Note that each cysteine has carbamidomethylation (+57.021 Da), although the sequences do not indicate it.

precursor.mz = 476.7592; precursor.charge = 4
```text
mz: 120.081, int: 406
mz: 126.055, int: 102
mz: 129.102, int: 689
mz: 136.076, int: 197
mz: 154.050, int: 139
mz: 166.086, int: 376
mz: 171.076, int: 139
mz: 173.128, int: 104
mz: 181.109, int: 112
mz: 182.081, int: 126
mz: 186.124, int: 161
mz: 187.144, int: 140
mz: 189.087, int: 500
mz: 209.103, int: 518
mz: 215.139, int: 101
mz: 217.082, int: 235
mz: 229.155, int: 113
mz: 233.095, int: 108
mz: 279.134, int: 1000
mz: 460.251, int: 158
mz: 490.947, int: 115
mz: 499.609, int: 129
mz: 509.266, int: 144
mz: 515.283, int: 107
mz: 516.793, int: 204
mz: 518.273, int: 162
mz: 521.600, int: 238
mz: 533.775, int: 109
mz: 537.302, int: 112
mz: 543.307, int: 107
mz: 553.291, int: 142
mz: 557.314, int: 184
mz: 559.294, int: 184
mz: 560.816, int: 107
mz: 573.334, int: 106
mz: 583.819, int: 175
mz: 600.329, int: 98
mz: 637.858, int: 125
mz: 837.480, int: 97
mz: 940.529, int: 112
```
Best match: SEEELKTHISKGTLGKF
Match confidence: low, 60%
Not ruled out: something else - low, 40%
Measured neutral mass: 1903.008 Da
Marked peaks: 120.081 = imm F | 166.086 = y1 | 189.087 = a2 | 217.082 = b2 | 837.480 = y8

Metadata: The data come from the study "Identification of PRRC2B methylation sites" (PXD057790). The sample material stems from Homo sapiens. Sample details: strain: HEK 293T; extract: chymotrypsin digest. The protease here was chymotrypsin. Note that the data were acquired on Q Exactive with HCD fragmentation.